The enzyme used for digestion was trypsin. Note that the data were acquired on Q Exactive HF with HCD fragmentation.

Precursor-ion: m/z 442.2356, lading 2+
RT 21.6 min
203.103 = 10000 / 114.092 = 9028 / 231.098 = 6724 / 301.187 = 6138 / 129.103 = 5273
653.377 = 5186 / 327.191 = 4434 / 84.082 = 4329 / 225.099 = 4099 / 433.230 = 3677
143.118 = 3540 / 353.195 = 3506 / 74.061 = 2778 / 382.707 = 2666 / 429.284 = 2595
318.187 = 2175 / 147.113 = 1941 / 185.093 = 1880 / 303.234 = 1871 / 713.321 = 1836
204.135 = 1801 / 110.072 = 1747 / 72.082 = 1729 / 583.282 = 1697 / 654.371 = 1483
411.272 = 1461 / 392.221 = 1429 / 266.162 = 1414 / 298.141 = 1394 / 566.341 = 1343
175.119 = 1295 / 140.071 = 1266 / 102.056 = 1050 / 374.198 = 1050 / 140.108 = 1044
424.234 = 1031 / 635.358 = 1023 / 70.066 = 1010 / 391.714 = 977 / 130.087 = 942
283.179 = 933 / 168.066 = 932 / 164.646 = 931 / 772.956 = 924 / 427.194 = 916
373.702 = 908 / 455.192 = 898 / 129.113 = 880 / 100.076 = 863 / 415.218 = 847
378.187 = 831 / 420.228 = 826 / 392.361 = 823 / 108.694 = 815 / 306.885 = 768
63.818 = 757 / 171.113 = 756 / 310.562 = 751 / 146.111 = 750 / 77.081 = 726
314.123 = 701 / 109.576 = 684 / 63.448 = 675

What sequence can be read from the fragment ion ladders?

The precursor is at m/z 442.2356, its charge is 2+, and its neutral mass is 882.457 Da.

y series, C-terminal end first, starting from the mass of water plus a proton (19.018):
y1 147.113: +128.095 = K
y2 204.135: +57.022 = G
y3 301.187: +97.052 = P
y4 429.284: +128.097 = K
y5 566.341: +137.057 = H
y6 653.377: +87.036 = S
Whole peptide (MH+) minus the last y ion: 230.09 = a gap (could be E + T, in either order)

b fragments, read from the N-terminus, starting with one proton (1.007):
b2 231.098: +230.091 = a gap (could be E + T, or M + V, in either order)
b4 455.192: +224.094 = a gap (could be H + S, in either order)
b5 583.282: +128.090 = K
MH+ minus water minus the last b ion: 282.17 = a gap, left open

These singly charged ions give only part of the sequence: <230.091>SHKPGK.

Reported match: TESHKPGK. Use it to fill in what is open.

Gap 230.091 -> TE (230.090)
Peptide mass: 882.456 Da (calculated).

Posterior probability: 99%
Fragment matches: 70.07 [immonium P] | 74.06 [a1] | 84.08 [immonium K-NH3] | 102.06 [immonium E] | 110.07 [immonium H] | 129.10 [y1-H2O] | 130.09 [y1-NH3] | 147.11 [y1] | 203.10 [a2] | 204.14 [y2] | 225.10 [internal SH] | 231.10 [b2] | 266.16 [internal HK] | 283.18 [y3-H2O] | 301.19 [y3] | 318.19 [y6-H2O(2+)] | 327.19 [y6(2+)] | 353.20 [internal SHK] | 382.71 [y7-H2O(2+)] | 391.71 [y7(2+)] | 411.27 [y4-H2O] | 427.19 [a4] | 429.28 [y4] | 433.23 [parent-H2O(2+)] | 455.19 [b4] | 566.34 [y5] | 583.28 [b5] | 635.36 [y6-H2O] | 653.38 [y6]